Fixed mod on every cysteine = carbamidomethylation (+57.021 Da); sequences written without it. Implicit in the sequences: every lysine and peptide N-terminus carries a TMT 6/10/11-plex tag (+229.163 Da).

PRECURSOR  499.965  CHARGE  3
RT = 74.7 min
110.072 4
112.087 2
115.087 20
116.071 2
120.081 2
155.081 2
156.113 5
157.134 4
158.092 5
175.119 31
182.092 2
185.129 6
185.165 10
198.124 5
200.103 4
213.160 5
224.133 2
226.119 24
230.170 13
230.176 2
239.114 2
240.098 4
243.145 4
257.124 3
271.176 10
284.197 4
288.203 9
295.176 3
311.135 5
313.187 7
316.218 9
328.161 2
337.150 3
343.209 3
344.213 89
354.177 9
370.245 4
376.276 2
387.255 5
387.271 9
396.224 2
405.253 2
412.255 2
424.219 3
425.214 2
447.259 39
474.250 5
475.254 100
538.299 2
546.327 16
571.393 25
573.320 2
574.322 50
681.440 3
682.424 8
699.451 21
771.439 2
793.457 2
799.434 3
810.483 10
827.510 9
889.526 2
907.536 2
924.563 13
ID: NMVPQQALVIR
Match confidence: almost certain, 99%
Modified residues: only the fixed ones; Theoretical neutral mass: 1496.8700 Da; Matched intensity: 86%; Residues the ladder does not order: A7-L8
Ion assignments: 175.119: y(1), 288.203: y(2), 387.271: y(3), 571.393: y(5), 699.451: y(6), 827.510: y(7), 924.563: y(8), 344.213: b(1), 475.254: b(2), 574.322: b(3), 799.434: b(5), 158.092: y(1)-NH3, 271.176: y(2)-NH3, 370.245: y(3)-NH3, 682.424: y(6)-NH3, 810.483: y(7)-NH3, 907.536: y(8)-NH3, 316.218: a(1), 447.259: a(2), 546.327: a(3), 771.439: a(5), 157.134: AL-CO internal, 185.129: AL internal, 185.165: LV-CO internal, 198.124: PQ-CO internal, 200.103: QA internal, 213.160: LV internal, 226.119: PQ internal, 257.124: QQ internal, 284.197: ALV internal, 313.187: QAL internal, 328.161: QQA internal, 354.177: PQQ internal, 412.255: QALV internal, 425.214: PQQA internal, 538.299: PQQAL internal, 112.087: immonium R-NH3, 230.170: whole tag

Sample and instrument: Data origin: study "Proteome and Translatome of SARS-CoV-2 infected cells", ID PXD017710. Organism(s): Homo sapiens. The sample: run type: fraction series; material: cells; fraction: 7. Protein digestion was performed with trypsin. Mass spectrometer Q Exactive HF, fragmentation HCD.